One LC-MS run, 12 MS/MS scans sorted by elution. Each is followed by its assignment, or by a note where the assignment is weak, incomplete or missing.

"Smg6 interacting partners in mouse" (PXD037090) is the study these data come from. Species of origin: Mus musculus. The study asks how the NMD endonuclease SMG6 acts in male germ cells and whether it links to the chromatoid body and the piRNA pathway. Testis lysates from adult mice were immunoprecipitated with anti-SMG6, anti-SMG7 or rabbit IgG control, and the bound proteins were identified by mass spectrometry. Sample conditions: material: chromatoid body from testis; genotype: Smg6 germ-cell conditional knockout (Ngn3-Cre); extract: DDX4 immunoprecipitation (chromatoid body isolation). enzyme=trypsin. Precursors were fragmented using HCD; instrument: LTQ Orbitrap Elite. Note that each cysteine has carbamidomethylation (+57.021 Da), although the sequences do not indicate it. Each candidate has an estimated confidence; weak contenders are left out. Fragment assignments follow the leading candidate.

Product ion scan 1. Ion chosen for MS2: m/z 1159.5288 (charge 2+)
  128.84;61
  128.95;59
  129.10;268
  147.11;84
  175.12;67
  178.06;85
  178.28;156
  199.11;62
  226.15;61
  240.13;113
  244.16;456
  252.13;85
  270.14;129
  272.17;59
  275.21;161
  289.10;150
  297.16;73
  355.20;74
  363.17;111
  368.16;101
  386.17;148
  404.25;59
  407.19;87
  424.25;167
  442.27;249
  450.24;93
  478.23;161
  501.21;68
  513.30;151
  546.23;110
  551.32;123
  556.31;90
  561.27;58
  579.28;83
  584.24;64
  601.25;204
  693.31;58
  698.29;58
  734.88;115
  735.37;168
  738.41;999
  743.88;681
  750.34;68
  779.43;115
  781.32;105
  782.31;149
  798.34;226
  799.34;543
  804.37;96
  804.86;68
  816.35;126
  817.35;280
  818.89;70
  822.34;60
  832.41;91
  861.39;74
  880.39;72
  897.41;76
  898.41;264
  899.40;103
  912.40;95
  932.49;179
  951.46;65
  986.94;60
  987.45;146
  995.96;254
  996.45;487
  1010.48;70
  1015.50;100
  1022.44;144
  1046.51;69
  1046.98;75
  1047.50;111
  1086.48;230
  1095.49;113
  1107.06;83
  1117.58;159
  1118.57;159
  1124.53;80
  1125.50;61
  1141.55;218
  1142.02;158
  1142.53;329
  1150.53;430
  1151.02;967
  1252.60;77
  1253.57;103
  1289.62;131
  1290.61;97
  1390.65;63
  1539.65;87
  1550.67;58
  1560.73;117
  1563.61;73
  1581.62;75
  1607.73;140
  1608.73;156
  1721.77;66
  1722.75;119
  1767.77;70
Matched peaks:
129.10,y1-H2O
147.11,y1
199.11,a2
226.15,y2-H2O
244.16,y2
252.13,internal TPA-H2O
270.14,internal TPA
297.16,internal PQA
407.19,b4-H2O
424.25,y4-H2O
442.27,y4
478.23,b5-H2O
513.30,y5
579.28,b6-H2O
738.41,y7
750.34,b8-H2O
782.31,b16-NH3 2+
804.37,y16 2+
861.39,y17 2+
932.49,y9
986.94,y20-H2O 2+
987.45,y20-NH3 2+
995.96,y20 2+
996.45,y20 2+ isotope
1086.48,b22 2+
1117.58,y11
1118.57,y11 isotope
1150.53,parent-H2O 2+
1151.02,parent-NH3 2+
1289.62,y13
1563.61,b16-NH3
1607.73,y16
1608.73,y16 isotope
1721.77,y17
1722.75,y17 isotope
Best match: EPTPATNGCTGDANGHPQAPTPK
Confidence: high, 99%
Protein match: Inositol-3-phosphate synthase 1 (Isyna1, Q9JHU9)

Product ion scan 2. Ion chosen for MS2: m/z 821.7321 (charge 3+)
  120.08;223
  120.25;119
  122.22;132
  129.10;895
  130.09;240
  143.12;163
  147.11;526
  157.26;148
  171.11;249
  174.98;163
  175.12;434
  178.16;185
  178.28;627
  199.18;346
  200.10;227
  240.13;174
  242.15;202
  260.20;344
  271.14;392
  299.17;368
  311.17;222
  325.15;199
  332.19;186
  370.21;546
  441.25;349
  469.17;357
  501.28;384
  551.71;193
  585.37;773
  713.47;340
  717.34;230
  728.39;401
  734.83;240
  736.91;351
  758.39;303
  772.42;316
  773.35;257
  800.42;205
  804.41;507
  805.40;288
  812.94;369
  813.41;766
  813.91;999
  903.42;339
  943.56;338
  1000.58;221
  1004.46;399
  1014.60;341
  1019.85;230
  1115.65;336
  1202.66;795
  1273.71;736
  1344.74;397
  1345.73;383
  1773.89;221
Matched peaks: none made
Best match: unknown

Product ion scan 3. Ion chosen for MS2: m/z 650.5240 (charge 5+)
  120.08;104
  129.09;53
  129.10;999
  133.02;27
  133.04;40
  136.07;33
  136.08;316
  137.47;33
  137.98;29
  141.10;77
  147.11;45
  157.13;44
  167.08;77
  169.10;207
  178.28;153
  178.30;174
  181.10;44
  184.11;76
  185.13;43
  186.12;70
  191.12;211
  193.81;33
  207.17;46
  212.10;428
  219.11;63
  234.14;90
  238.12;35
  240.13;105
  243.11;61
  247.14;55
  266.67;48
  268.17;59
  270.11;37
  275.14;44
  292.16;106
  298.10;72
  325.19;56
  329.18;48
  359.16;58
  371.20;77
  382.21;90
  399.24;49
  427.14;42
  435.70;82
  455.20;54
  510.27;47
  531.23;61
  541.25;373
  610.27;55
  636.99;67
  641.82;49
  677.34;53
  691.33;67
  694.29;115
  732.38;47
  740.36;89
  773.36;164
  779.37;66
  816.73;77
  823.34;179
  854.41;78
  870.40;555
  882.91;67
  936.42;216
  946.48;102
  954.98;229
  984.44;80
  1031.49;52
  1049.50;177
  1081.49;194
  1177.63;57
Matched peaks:
129.10,y1-H2O
133.04,immonium C(cam)
136.08,immonium Y
147.11,y1
234.14,y2
268.17,internal PAV
275.14,b2-NH3
292.16,b2
371.20,y3
382.21,internal PAVN
427.14,internal ECH
510.27,internal PAVNQ
531.23,y4
636.99,y15 3+
691.33,b17 3+
694.29,y5
816.73,y19 3+
823.34,y6
936.42,y7
946.48,y15-NH3 2+
954.98,y15 2+
1031.49,y8-H2O
1049.50,y8
Best match: YKPAVNQIECHPYLTQEKLIEYCHSK
Confidence: fairly high, 90%
Protein match: Aldo-keto reductase family 1 member B1 (Akr1b1, P45376)

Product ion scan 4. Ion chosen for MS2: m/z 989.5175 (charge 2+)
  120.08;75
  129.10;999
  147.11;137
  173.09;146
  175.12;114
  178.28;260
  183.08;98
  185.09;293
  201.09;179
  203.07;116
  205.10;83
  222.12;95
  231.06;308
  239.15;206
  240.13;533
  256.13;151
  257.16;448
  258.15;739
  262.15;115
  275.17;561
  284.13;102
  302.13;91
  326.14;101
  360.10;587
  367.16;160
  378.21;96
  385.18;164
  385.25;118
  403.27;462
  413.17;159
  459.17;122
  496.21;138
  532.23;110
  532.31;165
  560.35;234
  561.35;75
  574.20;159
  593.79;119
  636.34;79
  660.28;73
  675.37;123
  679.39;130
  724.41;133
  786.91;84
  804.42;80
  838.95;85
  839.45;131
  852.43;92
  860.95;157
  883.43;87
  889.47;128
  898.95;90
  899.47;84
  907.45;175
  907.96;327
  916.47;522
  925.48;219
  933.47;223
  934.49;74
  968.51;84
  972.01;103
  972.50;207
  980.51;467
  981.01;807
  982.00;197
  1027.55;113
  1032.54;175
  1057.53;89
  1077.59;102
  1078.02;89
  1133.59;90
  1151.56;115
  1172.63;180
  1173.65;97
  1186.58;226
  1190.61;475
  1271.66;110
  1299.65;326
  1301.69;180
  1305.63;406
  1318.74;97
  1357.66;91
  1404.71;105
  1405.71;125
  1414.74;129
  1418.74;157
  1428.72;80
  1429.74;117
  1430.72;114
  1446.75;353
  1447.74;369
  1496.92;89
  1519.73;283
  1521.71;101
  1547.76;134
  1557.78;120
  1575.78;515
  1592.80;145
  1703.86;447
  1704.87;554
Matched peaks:
120.08,immonium F
129.10,y1-H2O
147.11,y1
173.09,a2
183.08,b2-H2O
201.09,b2
257.16,y2-H2O
258.15,y2-NH3
275.17,y2
284.13,b3-H2O
302.13,b3
385.18,b4-H2O
385.25,y3-H2O
403.27,y3
532.23,b5
532.31,y4
593.79,b10 2+
660.28,b6
679.39,y5
838.95,y13 2+
839.45,y13 2+ isotope
852.43,b14 2+
883.43,b8-H2O
889.47,y14 2+
907.45,b15-H2O 2+
907.96,b15-NH3 2+
916.47,b15 2+
980.51,parent-H2O 2+
981.01,parent-NH3 2+
1057.53,b9
1077.59,y8
1173.65,y9-NH3
1186.58,b10
1271.66,a11
1299.65,b11
1318.74,y10
1428.72,b12-H2O
1446.75,b12
1447.74,b12 isotope
1547.76,a13
1557.78,b13-H2O
1575.78,b13
1703.86,b14
1704.87,b14 isotope
Best match: EATTEQQLRELFEKQK
Confidence: high, 99%
Protein match: Betaine--homocysteine S-methyltransferase 1 (Bhmt, O35490)

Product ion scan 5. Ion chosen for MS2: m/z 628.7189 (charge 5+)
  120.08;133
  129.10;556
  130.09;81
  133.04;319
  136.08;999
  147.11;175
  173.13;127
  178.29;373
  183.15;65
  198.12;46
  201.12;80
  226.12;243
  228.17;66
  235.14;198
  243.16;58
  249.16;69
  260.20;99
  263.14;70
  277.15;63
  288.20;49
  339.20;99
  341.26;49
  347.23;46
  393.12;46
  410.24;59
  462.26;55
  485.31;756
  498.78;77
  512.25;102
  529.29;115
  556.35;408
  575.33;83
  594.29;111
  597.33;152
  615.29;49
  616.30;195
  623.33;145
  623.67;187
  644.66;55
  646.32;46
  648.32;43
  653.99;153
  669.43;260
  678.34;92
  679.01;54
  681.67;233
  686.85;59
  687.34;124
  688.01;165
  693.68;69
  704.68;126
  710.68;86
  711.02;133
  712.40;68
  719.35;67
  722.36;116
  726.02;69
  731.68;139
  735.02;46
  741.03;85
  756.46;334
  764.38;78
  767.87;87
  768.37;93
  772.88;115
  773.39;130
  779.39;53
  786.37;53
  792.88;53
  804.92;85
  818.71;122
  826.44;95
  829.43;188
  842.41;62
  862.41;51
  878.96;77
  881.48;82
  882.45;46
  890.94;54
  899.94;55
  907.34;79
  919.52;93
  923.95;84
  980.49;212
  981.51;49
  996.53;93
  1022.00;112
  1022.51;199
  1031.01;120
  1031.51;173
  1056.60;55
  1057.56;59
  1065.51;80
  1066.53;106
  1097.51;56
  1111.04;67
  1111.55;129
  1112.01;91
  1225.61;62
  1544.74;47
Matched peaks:
120.08,immonium F
129.10,y1-H2O
130.09,y1-NH3
133.04,immonium C(cam)
136.08,immonium Y
147.11,y1
235.14,a2
243.16,y4 2+
260.20,y2
263.14,b2
339.20,internal PQI
410.24,internal LAPQ
485.31,y4
556.35,y5
615.29,b6
616.30,b17 3+
653.99,b18 3+
669.43,y6
741.03,b20 3+
756.46,y7
919.52,y8
923.95,b17 2+
980.49,b18 2+
1022.00,b19-H2O 2+
1022.51,b19-NH3 2+
1031.01,b19 2+
1031.51,b19 2+ isotope
1111.04,b20 2+
1111.55,y19-NH3 2+
Best match: YVSHGATGKGNDQVRFELTCYSLAPQIK
Confidence: fairly high, 90%
Protein match: Argininosuccinate synthase (Ass1, P16460)
Probably co-isolated: KVITAFNDGLNHLDSLK (3+), giving b2 228.17, b3 341.26, y3 347.23, y4 462.26, y6 712.40, y7 826.44, y11 1225.61

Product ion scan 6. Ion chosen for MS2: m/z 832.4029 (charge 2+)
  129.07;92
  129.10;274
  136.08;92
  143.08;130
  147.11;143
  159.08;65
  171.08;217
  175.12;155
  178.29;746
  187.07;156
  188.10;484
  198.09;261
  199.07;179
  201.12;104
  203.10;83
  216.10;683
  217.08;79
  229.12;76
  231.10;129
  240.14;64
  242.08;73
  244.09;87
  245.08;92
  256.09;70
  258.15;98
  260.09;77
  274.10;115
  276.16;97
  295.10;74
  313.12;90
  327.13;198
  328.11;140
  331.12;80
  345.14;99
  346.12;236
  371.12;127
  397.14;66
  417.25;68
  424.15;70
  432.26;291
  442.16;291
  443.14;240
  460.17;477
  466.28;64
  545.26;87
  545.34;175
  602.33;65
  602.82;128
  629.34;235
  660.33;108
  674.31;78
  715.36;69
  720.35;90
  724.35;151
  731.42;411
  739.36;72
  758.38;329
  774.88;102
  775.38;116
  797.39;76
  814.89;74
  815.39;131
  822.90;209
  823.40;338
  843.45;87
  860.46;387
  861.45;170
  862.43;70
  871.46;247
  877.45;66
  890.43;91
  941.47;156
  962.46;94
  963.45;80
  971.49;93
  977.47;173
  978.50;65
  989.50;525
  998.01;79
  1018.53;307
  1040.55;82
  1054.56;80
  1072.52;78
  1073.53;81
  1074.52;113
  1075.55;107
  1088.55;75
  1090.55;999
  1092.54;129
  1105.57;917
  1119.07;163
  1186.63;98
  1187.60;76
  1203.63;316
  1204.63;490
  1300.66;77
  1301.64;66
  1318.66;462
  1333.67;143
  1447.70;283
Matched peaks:
129.10,y1-H2O
136.08,immonium Y
147.11,y1
159.08,a2
187.07,b2
216.10,a3
242.08,internal DGS-H2O
244.09,b3
256.09,internal GSE-H2O
260.09,internal DGS
274.10,internal GSE
313.12,b4-H2O
331.12,b4
442.16,b5-H2O
460.17,b5
466.28,y3
602.82,y9 2+
629.34,y4
739.36,y12 2+
758.38,y5
823.40,parent-H2O 2+
871.46,y6
1018.53,y7
1105.57,y8
1186.63,y9-H2O
1187.60,y9-NH3
1204.63,y9
1333.67,y10
Best match: ADGSEVSFLEYYRK
Confidence: high, 99%
Protein match: Piwi-like protein 1 (Piwil1, Q9JMB7)
Probably co-isolated: NTEDLTEEWLREK (2+), giving b3 345.14, y3 432.26, y4 545.34, y5 731.42, y6 860.46, y7 989.50, y8 1090.55, y9 1203.63, y10 1318.66, y11 1447.70

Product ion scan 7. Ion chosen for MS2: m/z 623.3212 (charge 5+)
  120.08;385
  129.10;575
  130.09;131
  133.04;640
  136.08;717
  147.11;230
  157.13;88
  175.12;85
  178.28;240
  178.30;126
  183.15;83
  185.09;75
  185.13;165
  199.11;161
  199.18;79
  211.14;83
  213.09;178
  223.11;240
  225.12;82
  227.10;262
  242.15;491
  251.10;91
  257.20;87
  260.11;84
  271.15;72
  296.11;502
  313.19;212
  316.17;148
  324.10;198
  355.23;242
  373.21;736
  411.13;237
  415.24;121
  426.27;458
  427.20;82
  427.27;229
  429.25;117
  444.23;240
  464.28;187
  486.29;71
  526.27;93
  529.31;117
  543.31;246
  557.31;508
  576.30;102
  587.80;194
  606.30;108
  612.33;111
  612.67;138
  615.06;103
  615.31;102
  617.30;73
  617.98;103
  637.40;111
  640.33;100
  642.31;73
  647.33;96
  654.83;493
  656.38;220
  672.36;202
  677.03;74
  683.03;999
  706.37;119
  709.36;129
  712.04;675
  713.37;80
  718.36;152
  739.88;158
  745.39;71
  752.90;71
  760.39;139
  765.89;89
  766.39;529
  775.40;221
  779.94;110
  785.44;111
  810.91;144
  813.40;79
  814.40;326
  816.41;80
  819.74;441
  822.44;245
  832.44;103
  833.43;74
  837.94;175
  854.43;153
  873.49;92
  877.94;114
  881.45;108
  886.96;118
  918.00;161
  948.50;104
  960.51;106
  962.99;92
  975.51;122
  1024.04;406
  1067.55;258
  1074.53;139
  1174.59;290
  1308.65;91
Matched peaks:
120.08,immonium F
129.10,y1-H2O
130.09,y1-NH3
133.04,immonium C(cam)
136.08,immonium Y
147.11,y1
157.13,internal LA-CO
183.15,internal LP-CO
185.09,internal SP
185.13,internal LA
199.11,internal PE-CO
211.14,internal LP
213.09,internal PD
223.11,internal YS-CO
225.12,b2-NH3
227.10,internal PE
242.15,b2
251.10,internal YS
257.20,internal KK
260.11,internal VC
296.11,internal CY-CO
313.19,internal QLA
316.17,internal LAM
324.10,internal CY
355.23,b3
373.21,y3
411.13,internal CYS
415.24,internal LAMV
426.27,b4
444.23,internal QLAM
486.29,y4
529.31,a5
543.31,y5
557.31,b5
587.80,y10 2+
612.33,y15 3+
612.67,y15 3+ isotope
656.38,b6
672.36,y6
683.03,y17 3+
712.04,y18 3+
745.39,internal PDFEKK
766.39,y19 3+
779.94,y13 2+
785.44,y7
814.40,b20 3+
816.41,b7
819.74,y20 3+
918.00,y15 2+
948.50,y8
975.51,y16 2+
1024.04,y17 2+
1067.55,y18 2+
1074.53,b18-NH3 2+
1174.59,y10
Best match: IQLAMVCYSPDFEKKKPEYLEGLPEK
Confidence: high, 99%
Protein match: Glutathione S-transferase Mu 2 (Gstm2, P15626)

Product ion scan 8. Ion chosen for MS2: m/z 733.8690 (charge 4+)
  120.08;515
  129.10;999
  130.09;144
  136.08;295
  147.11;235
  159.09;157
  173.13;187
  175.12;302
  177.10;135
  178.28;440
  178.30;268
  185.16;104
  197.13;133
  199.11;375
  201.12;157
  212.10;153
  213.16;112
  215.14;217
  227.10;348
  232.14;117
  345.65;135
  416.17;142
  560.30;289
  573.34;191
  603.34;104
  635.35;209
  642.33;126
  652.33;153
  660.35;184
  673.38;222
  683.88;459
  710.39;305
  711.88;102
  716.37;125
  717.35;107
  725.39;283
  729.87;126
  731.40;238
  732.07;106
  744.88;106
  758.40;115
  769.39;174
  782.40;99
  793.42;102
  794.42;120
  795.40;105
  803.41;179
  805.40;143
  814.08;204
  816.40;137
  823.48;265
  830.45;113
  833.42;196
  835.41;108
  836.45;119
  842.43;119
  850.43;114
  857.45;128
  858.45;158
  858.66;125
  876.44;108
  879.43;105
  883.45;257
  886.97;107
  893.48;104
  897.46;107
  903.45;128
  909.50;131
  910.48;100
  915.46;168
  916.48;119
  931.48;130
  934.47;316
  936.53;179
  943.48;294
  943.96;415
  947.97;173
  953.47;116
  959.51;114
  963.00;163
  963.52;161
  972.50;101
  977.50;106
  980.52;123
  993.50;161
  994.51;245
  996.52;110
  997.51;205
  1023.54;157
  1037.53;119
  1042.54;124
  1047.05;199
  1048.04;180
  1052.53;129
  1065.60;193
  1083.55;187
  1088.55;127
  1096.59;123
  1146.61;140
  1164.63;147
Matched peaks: none made
Best match: no confident match

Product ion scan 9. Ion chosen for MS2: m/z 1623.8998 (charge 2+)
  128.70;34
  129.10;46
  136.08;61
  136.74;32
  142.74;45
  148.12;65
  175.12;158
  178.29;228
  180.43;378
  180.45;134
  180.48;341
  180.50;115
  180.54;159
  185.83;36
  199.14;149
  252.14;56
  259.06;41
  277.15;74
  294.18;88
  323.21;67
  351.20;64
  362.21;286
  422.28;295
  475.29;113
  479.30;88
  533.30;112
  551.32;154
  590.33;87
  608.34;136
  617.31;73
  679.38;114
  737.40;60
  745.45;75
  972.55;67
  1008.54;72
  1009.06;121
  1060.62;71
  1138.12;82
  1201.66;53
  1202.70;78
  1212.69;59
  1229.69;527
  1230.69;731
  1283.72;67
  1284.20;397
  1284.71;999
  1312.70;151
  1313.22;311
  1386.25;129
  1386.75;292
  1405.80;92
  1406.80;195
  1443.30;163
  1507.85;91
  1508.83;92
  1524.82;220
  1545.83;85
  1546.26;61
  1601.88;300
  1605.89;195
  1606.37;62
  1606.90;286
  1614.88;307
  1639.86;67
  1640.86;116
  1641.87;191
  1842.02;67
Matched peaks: none made
Best match: no reliable match
Part of the spectrum fits: VVYIFGPPVKEPPTDVTPTFLTTGVLSTLR (2+), giving y1 175.12, b2 199.14, b3 362.21, b4 475.29, b6 679.38, y7 745.45, b9 972.55, b11 1229.69, y13 1405.80

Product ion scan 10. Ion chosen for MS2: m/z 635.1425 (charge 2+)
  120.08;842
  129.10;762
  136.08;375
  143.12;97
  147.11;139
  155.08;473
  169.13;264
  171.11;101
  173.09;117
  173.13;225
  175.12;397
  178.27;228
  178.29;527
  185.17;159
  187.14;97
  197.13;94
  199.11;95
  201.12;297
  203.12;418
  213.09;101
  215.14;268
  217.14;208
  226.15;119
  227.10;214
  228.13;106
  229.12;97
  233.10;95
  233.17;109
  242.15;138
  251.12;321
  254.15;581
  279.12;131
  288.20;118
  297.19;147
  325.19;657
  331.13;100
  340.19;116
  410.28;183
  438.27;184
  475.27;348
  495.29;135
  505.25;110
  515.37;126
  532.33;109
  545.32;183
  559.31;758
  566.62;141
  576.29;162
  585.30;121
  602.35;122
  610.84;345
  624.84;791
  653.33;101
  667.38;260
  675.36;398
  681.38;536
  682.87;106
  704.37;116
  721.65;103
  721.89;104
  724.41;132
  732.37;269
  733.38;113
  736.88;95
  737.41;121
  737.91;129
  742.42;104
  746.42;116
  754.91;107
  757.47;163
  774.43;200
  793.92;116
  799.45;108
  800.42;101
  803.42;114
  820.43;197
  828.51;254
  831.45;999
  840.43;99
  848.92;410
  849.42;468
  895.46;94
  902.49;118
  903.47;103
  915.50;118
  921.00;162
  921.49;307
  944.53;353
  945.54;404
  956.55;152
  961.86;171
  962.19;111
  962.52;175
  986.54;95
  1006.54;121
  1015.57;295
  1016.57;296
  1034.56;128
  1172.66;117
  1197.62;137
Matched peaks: none made
Best match: unidentified

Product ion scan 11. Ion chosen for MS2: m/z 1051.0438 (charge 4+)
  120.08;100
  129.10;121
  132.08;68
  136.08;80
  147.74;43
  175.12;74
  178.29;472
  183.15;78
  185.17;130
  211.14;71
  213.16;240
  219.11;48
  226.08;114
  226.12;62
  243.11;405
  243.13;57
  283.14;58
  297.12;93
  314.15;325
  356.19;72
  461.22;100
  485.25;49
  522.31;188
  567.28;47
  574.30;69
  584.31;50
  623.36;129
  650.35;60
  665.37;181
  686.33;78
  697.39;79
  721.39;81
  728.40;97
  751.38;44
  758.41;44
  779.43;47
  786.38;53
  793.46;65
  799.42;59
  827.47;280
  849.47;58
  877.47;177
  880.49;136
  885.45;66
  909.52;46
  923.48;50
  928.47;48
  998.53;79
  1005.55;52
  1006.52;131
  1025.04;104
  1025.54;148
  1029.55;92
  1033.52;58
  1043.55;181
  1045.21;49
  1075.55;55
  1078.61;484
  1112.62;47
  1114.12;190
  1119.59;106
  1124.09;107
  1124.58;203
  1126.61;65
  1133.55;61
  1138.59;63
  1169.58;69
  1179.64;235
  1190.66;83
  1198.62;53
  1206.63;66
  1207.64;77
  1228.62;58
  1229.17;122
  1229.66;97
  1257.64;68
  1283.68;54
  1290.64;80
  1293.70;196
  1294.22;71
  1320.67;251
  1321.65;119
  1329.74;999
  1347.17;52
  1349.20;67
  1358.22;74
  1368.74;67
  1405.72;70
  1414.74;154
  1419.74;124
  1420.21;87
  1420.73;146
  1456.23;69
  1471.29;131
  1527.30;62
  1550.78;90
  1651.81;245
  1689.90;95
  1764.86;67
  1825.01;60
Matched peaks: none made
Best match: none found

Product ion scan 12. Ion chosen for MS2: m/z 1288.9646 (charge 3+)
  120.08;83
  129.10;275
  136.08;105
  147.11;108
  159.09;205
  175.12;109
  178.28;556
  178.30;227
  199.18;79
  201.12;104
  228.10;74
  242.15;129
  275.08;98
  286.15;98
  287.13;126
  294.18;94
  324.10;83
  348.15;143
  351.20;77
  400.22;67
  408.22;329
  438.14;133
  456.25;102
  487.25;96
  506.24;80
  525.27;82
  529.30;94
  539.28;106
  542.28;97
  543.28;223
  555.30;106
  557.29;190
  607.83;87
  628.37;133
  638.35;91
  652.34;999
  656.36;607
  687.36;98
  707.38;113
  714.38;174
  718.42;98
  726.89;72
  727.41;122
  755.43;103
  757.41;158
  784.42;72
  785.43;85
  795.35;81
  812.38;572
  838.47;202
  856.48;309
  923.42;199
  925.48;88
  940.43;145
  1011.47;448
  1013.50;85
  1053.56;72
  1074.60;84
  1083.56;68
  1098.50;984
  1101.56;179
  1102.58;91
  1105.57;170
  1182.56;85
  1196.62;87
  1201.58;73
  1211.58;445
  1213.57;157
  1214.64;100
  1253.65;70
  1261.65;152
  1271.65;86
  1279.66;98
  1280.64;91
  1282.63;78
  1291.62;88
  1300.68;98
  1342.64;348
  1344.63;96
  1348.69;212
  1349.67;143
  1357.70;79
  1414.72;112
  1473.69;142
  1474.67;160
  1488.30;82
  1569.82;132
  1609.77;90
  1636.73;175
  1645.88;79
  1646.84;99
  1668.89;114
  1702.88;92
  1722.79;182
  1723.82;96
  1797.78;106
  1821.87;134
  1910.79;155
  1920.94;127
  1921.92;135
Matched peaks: none made
Best match: not identified
Part of the spectrum fits: DLDKAITVSSALQAGVVWVNCYMMLSAQCPFGGFK (3+), giving y1 147.11, y2 294.18, y3 351.20, y4 408.22, b5 543.28, y5 555.30, y6 652.34, b6 656.36, b7 757.41, y7 812.38, b8 856.48, y8 940.43, y9 1011.47, y10 1098.50, y11 1211.58, y14 1636.73